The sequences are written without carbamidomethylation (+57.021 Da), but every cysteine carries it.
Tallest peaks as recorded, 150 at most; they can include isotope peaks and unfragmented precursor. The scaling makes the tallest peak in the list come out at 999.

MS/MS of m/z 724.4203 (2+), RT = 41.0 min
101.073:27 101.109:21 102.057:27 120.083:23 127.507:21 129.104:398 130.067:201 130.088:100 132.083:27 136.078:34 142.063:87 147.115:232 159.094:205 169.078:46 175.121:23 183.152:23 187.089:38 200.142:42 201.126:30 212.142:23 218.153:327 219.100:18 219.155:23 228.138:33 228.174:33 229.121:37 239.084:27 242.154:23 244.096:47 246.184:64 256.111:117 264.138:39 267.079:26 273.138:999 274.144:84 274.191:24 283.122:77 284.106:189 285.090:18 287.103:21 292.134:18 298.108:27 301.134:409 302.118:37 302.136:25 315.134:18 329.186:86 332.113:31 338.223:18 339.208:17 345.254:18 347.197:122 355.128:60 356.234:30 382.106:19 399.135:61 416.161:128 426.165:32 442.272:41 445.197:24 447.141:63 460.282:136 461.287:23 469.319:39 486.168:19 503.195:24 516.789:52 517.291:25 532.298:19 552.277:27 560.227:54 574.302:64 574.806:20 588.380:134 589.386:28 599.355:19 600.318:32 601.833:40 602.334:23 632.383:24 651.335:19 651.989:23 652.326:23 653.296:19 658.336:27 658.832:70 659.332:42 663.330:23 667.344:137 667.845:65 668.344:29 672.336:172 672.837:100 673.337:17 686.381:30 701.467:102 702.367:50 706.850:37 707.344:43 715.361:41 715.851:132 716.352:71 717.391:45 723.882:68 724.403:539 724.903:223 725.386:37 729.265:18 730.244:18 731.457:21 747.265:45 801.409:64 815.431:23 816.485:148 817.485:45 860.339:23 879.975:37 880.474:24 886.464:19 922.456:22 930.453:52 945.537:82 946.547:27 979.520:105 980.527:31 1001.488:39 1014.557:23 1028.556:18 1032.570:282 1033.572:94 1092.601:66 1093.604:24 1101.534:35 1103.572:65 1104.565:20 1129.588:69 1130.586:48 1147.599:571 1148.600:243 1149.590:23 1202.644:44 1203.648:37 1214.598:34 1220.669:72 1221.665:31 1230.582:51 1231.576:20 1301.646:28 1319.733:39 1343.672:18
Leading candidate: KVQLYVENEVVK (90%)
Molecular formula: C66H110N16O20
Monoisotopic mass: 1446.8082 Da
Explained intensity: 16%
Bonds covered: 9 of 11
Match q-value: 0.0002
Observed mass: 1446.826 Da
Labelled peaks: y_1-H2O = 129.10, y_1 = 147.12, y_8 = 979.52, y_1-NH3 = 130.09, y_10 = 1220.67, y_9 = 1092.60, b_9 = 1103.57, y_2 = 246.18, y_6 = 717.39, b_10 = 1202.64, b_10^2 = 601.83, y_11 = 1319.73, b_4 = 469.32, b_10+i = 1203.65, immonium Y = 136.08, b_2 = 228.17, y_10+i = 1221.67, y_8+i = 980.53, b_3 = 356.23, immonium E = 102.06, immonium Q = 101.07, y_9+i = 1093.60, b_5 = 632.38, b_10^2+i = 602.33, b_6 = 731.46, a_1 = 101.11, b_3-H2O = 338.22, y_3 = 345.25, b_3-NH3 = 339.21
Another precursor seems to contribute: NWDSEDIKIEAK (2+, m/z 724.37): y_2 = 218.15, b_2 = 301.13, y_3 = 347.20, b_3 = 416.16, y_4 = 460.28, b_4 = 503.20, y_5 = 588.38, y_6 = 701.47, b_6 = 747.27, y_8 = 945.54, y_9 = 1032.57, b_9 = 1101.53, y_10 = 1147.60, b_10 = 1230.58

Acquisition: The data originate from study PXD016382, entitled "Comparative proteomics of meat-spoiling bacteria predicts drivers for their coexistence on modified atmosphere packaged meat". Sample conditions: material: bacterial cells; medium: meat simulation medium; time: exponential growth phase. Enzyme: trypsin. Setup: Q Exactive HF-X, HCD.